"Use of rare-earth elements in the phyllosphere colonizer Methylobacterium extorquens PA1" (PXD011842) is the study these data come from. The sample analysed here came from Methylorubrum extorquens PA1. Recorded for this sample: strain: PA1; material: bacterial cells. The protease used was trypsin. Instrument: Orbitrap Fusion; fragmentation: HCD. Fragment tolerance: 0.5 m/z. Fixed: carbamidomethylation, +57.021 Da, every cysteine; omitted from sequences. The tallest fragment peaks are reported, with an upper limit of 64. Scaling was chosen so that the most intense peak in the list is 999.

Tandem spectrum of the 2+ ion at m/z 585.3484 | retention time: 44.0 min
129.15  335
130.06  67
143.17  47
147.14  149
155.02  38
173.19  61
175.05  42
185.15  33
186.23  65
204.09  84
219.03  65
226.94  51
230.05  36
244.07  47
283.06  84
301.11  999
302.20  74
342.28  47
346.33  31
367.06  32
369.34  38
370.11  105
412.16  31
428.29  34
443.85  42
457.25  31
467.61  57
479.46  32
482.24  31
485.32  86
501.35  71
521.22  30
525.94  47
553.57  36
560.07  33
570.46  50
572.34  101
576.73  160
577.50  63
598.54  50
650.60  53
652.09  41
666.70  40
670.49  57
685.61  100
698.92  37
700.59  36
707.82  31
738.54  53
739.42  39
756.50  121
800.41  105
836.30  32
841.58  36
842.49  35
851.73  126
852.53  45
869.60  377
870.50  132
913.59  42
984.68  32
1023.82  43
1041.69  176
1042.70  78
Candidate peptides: {"KGALDIASLPGK": "very strong, 99%"}
Elemental formula: C52H92N14O16 | Calculated monoisotopic mass: 1168.6816 Da | Error: +0.6 ppm | Intensity explained: 68% | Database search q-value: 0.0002 | Protein match: DNA gyrase subunit B (gyrB, A0A2N9ARK0) | Protein positions: 407-418 | Neutral mass: 1168.682 Da | Order not fixed by the main ion series: none
Peak identities:
129.15  335 = y1-H2O
130.06  67 = n/a
143.17  47 = n/a
147.14  149 = y1
155.02  38 = n/a
173.19  61 = n/a
175.05  42 = n/a
185.15  33 = n/a
186.23  65 = n/a
204.09  84 = y2
219.03  65 = n/a
226.94  51 = n/a
230.05  36 = n/a
244.07  47 = n/a
283.06  84 = y3-H2O
301.11  999 = y3
302.20  74 = n/a
342.28  47 = a4
346.33  31 = n/a
367.06  32 = n/a
369.34  38 = n/a
370.11  105 = b4
412.16  31 = n/a
428.29  34 = n/a
443.85  42 = n/a
457.25  31 = n/a
467.61  57 = n/a
479.46  32 = n/a
482.24  31 = n/a
485.32  86 = b5
501.35  71 = y5
521.22  30 = n/a
525.94  47 = n/a
553.57  36 = n/a
560.07  33 = n/a
570.46  50 = n/a
572.34  101 = y6
576.73  160 = p-H2O²⁺
577.50  63 = n/a
598.54  50 = b6
650.60  53 = n/a
652.09  41 = n/a
666.70  40 = n/a
670.49  57 = n/a
685.61  100 = y7
698.92  37 = n/a
700.59  36 = n/a
707.82  31 = n/a
738.54  53 = b8-H2O
739.42  39 = n/a
756.50  121 = b8
800.41  105 = y8
836.30  32 = n/a
841.58  36 = a9
842.49  35 = n/a
851.73  126 = b9-H2O
852.53  45 = n/a
869.60  377 = b9
870.50  132 = b9 M+1
913.59  42 = y9
984.68  32 = y10
1023.82  43 = n/a
1041.69  176 = y11
1042.70  78 = y11 M+1